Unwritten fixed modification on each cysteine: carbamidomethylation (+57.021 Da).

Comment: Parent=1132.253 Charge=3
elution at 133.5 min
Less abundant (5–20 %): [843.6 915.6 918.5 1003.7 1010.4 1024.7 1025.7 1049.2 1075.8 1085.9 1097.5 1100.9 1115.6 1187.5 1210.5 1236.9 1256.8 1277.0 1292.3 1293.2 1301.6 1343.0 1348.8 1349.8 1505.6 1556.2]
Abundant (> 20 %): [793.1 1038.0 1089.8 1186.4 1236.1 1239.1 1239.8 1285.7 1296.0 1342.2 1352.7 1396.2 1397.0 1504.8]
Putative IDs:
1) GATCTISNIGSAGGQWFTPVIN[Deamidated]HPEVAILGIGR - uncertain
2) GATCTISNIGSAGGQ[Deamidated]WFTPVINHPEVAILGIGR - outside chance
Explained peaks (best match): 918.5 (b9); 1003.7 (b20^2); 1024.7 (y10); 1089.8 (y31^3); 1186.4 (b23^2); 1239.1 (y24^2); 1296.0 (y25^2); 1348.8 (b26^2); 1352.7 (y26^2); 1396.2 (y27^2)

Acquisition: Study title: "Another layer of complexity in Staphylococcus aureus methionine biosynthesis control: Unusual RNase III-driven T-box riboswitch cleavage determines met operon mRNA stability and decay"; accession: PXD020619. organism=Staphylococcus aureus subsp. aureus str. Newman. The sample: strain: Newman; material: cells; medium: chemically defined medium without methionine; treatment: methionine addition after methionine deprivation; dose: 10 mM methionine; time: 240 min after methionine addition; method: Orbitrap Elite, label-free. Proteolysis was carried out with trypsin. Frag. method: CID. Low-resolution MS/MS; allow 0.5 m/z on fragment masses.